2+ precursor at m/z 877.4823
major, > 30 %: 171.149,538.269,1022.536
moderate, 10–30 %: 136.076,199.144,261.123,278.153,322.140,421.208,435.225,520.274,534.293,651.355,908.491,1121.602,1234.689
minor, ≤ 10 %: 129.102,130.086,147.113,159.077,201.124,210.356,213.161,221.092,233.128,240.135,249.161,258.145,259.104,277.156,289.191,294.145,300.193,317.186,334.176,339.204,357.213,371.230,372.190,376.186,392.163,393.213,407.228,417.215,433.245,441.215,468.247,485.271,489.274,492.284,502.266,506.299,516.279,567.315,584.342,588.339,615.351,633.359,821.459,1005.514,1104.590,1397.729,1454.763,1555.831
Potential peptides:
* VVTGYLVNSGLLPYMK	confident
PTMs: none
Formula: C82H132N18O22S
Bond coverage: 13 of 15
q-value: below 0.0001
Protein: Aconitate hydratase A (citB, P09339)
Position in protein: 490-505
Organism: Bacillus subtilis
Residues whose order the peaks leave open: G10-L11
Fragment assignments: 147.11 [y1] | 278.15 [y2] | 441.22 [y3] | 538.27 [y4] | 651.36 [y5] | 821.46 [y7] | 908.49 [y8] | 1022.54 [y9] | 1121.60 [y10] | 1234.69 [y11] | 1454.76 [y13] | 1555.83 [y14] | 199.14 [b2] | 300.19 [b3] | 357.21 [b4] | 520.27 [b5] | 633.36 [b6] | 129.10 [y1-H2O] | 130.09 [y1-NH3] | 261.12 [y2-NH3] | 1005.51 [y9-NH3] | 339.20 [b4-H2O] | 502.27 [b5-H2O] | 615.35 [b6-H2O] | 171.15 [a2] | 492.28 [a5] | 159.08 [internal-TG] | 201.12 [internal-VT] | 213.16 [internal-LV] | 221.09 [internal-GY] | 240.14 [internal-VTG-H2O] | 249.16 [internal-YL-CO] | 258.15 [internal-VTG] | 259.10 [internal-NSG] | 277.16 [internal-YL] | 322.14 [internal-TGY] | 334.18 [internal-GYL] | 371.23 [internal-SGLL] | 372.19 [internal-NSGL] | 392.16 [internal-PYM] | 421.21 [internal-VTGY] | 433.25 [internal-GYLV] | 435.23 [internal-TGYL] | 136.08 [Imm-Y]

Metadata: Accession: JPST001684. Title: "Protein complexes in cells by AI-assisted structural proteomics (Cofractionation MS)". Taxonomy: Bacillus subtilis subsp. subtilis str. 168. Experimental condition: strain: 168. Proteins were subjected to digestion with trypsin. The peptides were measured on Q Exactive.